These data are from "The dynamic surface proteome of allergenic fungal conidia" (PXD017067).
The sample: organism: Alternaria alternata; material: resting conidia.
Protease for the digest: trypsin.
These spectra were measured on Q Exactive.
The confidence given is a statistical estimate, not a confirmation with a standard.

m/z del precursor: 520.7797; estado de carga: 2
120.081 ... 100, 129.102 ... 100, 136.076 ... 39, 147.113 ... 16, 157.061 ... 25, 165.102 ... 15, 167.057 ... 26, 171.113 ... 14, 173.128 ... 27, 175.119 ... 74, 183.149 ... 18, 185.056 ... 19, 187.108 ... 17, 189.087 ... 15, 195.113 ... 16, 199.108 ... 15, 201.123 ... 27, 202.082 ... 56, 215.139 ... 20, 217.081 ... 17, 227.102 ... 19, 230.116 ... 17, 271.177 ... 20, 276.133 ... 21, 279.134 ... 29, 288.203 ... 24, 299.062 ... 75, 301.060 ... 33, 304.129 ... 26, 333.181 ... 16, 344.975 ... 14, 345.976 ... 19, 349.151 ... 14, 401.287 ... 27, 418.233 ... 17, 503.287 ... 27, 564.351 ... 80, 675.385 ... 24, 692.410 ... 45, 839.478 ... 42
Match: SNFQYIIR
Estimated confidence: near certain
Alternative assignments: -
Modifications: none
Precursor mass error: -0.2 ppm
Backbone bonds with an ion: 6 of 7
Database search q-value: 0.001
Precursor neutral mass: 1039.545 Da
Residues whose order the peaks leave open: S1-N2
What each peak is: 120.081 = immonium F, 136.076 = immonium Y, 175.119 = y1+, 185.056 = b2-NH3+, 202.082 = b2+, 271.177 = y2-NH3+, 276.133 = int(FQ), 288.203 = y2+, 349.151 = b3+, 401.287 = y3+, 564.351 = y4+, 675.385 = y5-NH3+, 692.410 = y5+, 839.478 = y6+